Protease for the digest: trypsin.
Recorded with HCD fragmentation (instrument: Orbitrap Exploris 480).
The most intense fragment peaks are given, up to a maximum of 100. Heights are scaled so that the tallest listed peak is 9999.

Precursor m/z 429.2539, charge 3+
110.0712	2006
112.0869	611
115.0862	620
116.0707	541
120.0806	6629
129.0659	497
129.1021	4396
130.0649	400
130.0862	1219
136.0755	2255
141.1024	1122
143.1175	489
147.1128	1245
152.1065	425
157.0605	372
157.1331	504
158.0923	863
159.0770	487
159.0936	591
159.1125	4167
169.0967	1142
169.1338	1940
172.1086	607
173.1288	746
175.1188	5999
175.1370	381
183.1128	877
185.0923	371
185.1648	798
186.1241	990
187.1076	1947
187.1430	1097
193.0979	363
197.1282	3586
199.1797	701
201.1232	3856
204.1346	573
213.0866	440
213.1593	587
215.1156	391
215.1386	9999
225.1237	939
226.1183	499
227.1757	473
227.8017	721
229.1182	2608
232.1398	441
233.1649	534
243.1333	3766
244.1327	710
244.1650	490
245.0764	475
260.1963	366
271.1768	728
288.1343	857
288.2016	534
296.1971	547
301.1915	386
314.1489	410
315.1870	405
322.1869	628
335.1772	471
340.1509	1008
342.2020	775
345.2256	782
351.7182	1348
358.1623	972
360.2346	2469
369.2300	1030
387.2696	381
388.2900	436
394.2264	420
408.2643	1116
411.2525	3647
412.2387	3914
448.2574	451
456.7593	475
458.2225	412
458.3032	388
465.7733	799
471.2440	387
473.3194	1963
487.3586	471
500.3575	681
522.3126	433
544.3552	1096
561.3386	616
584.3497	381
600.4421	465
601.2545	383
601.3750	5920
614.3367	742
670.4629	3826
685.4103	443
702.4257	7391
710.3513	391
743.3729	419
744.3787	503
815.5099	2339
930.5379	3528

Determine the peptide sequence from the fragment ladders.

The neutral mass calculated from the precursor m/z 429.2539 and charge 3+ is 1284.740 Da.

Reading from the C-terminal end, the y series starts at water plus a proton (19.018):
y1 175.1188: +156.1010 = R
y3 360.2346: +185.1158 = a gap that may be G + K (this step gives no order)
y4 473.3194: +113.0848 = L/I
y5 544.3552: +71.0358 = A
y6 601.3750: +57.0198 = G
y7 702.4257: +101.0507 = T
y8 815.5099: +113.0842 = L/I
y9 930.5379: +115.0280 = D
Mass difference, last y ion to MH+: 355.21 = a stretch that the mass alone does not identify

With a proton (1.007) as the starting point, the b ladder from the N-terminus reads:
b2 243.1333: +242.1260 = a gap that may be E + L/I, or K + N (this step gives no order)
b4 471.2440: +228.1107 = a gap that may be D + L/I, or E + V, or M + P (this step gives no order)

From b 243.1333, y 930.5379 and the neutral mass: 113.08 = L/I

Result: [gap 242.1260]LDLTGAL[gap 185.1158]R, incomplete where a mass is shown. L = Leu or Ile.

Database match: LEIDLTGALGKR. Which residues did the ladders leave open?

LE accounts for the 242.1260 gap (calc. 242.127).
GK accounts for the 185.1158 gap (calc. 185.116).
Total: 1284.740 Da calculated, 1284.740 Da from the precursor.

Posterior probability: 0.99
Assigned peaks:
| m/z | ion |
|---|---|
| 175.1188 | y_1 |
| 360.2346 | y_3 |
| 473.3194 | y_4 |
| 544.3552 | y_5 |
| 601.3750 | y_6 |
| 301.1915 | y_6^2 |
| 702.4257 | y_7 |
| 351.7182 | y_7^2 |
| 815.5099 | y_8 |
| 930.5379 | y_9 |
| 465.7733 | y_9^2 |
| 522.3126 | y_10^2 |
| 243.1333 | b_2 |
| 471.2440 | b_4 |
| 158.0923 | y_1-NH3 |
| 172.1086 | y_3-NH3^2 |
| 584.3497 | y_6-NH3 |
| 225.1237 | b_2-H2O |
| 215.1386 | a_2 |
| 340.1509 | internal EID-H2O |
| 342.2020 | internal IDL |
| 358.1623 | internal EID |
| 112.0869 | imm. R-NH3 |